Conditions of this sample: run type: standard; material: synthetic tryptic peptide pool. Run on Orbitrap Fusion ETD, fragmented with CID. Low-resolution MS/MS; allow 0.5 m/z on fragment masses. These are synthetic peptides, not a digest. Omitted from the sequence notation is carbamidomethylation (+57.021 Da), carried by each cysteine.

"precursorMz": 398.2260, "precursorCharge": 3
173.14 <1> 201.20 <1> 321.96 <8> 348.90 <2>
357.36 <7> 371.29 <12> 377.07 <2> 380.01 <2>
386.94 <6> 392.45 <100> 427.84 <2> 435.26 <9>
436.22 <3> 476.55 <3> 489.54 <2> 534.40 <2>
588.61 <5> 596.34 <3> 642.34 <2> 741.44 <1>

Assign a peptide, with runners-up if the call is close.
QIRNM[Oxidation]VIFR
Match confidence: 0.99
Runners-up: none

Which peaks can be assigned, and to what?
435.26 y3, 534.40 y4, 476.55 y7(2+), 321.96 y2 or b5-17(2+), 392.45 precursor-18(3+)

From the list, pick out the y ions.
y3, y4 and y7.

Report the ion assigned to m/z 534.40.
That peak, m/z 534.40, is y4: the last 4 residues (VIFR), charge 1+.

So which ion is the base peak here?
mz=392.45; ion=precursor-18(3+); description=the whole peptide after loss of water